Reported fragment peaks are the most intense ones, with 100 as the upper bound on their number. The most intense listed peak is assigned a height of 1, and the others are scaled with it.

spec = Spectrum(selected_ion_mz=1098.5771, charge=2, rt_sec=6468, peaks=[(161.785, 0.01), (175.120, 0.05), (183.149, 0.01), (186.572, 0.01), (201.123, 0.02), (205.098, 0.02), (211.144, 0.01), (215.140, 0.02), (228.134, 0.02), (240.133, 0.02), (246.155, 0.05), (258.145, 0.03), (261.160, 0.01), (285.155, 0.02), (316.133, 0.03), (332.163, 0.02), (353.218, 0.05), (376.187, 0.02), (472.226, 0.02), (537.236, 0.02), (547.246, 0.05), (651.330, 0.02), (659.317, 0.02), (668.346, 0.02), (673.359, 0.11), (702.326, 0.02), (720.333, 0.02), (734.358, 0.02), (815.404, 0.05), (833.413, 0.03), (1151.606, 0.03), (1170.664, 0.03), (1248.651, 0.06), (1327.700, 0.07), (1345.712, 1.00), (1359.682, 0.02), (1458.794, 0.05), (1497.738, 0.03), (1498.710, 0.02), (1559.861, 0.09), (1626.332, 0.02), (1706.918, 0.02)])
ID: GVTMTFTLPPGTSLGEVLGYR [fairly high]
Theoretical neutral mass: 2195.1296 Da
Mass error: +4.6 ppm
Share of listed intensity explained: 74%
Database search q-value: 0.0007
Protein: von Willebrand factor type A domain protein (MXAN_2537, Q1D9B7)
Protein positions: 279-299
Organism: Myxococcus xanthus
Observed mass: 2195.140 Da
Order taken from the database: G1-T3, M4-T5, G11-Y20
Interpreted peaks:
- 175.120: y1
- 183.149: int. LP-CO
- 201.123: int. VT
- 211.144: int. LP
- 215.140: int. TL
- 240.133: b3-H2O
- 258.145: b3
- 332.163: int. VTM
- 472.226: b5-H2O
- 673.359: y13 2+
- 720.333: b7-H2O
- 833.413: b8-H2O
- 1151.606: y11
- 1248.651: y12
- 1327.700: y13-H2O
- 1345.712: y13
- 1458.794: y14
- 1559.861: y15
- 1706.918: y16

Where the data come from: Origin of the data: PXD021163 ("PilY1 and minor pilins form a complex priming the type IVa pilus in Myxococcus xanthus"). Source species: Myxococcus xanthus DK 1622. The sample: strain: DK1622 derivative. Digestion enzyme: trypsin. Spectra from Q Exactive.